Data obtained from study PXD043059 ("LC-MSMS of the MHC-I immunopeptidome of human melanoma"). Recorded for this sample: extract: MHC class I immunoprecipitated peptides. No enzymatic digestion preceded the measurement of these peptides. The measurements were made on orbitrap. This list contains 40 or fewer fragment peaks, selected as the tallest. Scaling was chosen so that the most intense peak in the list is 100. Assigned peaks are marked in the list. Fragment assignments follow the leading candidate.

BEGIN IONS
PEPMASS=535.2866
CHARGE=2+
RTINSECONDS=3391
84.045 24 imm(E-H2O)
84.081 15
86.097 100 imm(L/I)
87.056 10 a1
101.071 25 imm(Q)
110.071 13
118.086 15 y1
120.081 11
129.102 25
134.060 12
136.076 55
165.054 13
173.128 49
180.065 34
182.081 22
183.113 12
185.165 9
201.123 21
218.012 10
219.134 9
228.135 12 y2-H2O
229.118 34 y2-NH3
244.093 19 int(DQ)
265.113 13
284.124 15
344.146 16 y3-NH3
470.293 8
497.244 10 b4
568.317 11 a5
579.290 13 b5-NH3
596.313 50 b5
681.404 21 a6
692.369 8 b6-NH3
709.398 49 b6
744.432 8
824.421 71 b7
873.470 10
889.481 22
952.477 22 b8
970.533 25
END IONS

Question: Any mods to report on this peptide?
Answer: No, there is none to report.

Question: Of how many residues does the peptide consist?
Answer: 9 residues.

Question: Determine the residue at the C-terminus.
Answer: That is valine (V).

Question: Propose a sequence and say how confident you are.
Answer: NPREVLDQV
Conf.: 99%

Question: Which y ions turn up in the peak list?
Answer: y1.

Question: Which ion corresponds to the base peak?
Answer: For m/z 86.097, the assignment is imm(L/I): the immonium ion of leucine or isoleucine.

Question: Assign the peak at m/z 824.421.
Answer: Ion b7 is the peak at m/z 824.421: the first 7 residues (NPREVLD), charge 1+.